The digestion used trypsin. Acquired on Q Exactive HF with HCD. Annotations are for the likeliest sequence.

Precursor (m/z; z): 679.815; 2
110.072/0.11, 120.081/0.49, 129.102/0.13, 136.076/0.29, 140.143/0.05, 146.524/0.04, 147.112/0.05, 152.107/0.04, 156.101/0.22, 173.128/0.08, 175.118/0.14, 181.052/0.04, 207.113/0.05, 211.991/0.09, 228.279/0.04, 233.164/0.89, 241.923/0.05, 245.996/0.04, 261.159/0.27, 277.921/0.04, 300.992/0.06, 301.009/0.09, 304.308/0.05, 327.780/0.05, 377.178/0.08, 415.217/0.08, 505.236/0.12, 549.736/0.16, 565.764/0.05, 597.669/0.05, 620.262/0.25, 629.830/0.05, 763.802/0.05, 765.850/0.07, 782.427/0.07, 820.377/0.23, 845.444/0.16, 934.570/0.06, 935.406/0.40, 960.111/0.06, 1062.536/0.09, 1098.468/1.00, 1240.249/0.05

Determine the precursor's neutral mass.
Evaluating 2 × (m/z − 1.00728) gives 1357.615 Da.

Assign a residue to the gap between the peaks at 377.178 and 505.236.
The peaks are 128.058 apart, matching glutamine (Q) with residue mass 128.059.

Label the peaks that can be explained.
175.118	y1
377.178	y3
505.236	y4
620.262	y5
820.377	y6
935.406	y7
1098.468	y8
549.736	y8^2
261.159	b2
233.164	a2
120.081	F immonium
136.076	Y immonium

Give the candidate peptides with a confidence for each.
{"FIYDK[Lactyl]DQSDR": "highly likely"}

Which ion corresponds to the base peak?
Identity of m/z 1098.468: y8 - the last 8 residues (YDKDQSDR), charge 1+.